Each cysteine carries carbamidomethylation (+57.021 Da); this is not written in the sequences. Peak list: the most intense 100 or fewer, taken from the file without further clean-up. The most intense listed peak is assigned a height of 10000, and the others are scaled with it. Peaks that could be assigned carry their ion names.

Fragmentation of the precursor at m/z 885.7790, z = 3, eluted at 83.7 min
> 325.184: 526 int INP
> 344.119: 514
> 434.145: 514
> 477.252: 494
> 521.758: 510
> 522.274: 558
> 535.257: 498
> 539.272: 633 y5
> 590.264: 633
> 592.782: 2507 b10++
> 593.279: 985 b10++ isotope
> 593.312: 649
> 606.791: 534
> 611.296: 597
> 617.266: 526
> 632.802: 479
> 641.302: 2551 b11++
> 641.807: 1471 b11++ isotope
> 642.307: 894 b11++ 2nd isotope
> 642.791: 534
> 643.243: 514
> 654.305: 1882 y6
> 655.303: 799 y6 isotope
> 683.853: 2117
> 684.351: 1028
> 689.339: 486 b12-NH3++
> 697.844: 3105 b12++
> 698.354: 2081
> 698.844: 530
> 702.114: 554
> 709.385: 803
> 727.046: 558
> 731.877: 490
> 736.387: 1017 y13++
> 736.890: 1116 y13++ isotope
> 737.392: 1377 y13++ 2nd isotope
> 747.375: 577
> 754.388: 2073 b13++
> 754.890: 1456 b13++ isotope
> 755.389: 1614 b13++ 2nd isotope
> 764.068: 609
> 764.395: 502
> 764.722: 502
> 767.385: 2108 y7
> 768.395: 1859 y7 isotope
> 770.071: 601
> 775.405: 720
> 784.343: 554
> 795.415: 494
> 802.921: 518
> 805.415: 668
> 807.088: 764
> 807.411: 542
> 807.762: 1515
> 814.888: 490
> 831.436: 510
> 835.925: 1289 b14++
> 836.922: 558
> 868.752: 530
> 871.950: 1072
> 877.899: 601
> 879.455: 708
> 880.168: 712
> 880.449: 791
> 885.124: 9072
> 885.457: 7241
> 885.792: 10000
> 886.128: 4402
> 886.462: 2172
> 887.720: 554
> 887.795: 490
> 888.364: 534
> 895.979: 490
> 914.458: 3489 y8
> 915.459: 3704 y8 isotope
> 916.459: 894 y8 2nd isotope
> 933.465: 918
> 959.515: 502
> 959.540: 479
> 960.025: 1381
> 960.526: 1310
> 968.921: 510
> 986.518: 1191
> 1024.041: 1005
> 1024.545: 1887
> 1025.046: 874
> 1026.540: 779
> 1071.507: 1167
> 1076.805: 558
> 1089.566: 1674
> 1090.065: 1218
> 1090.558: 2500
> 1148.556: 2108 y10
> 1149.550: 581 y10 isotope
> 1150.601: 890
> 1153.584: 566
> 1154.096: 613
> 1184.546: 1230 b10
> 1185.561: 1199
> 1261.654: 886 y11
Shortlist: {"LIATTHCCINPLLYAFLDGTFSK": "very high"}
Formula: C121H187N29O34S2 | Calculated monoisotopic mass: 2654.3237 Da | Precursor error: -3.2 ppm | Explained intensity: 33% | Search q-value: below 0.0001 | Protein match: C-C chemokine receptor-like 2 (CCRL2, O00421) | Location: 287-309 | Neutral mass: 2654.315 Da | Residues whose order the peaks leave open: L1-N10, G19-K23

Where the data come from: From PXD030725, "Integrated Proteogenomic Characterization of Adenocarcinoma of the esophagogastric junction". Sample species: Homo sapiens. Sample conditions: material: esophagogastric junction tissue. The digesting enzyme was trypsin. Acquired on autoflex.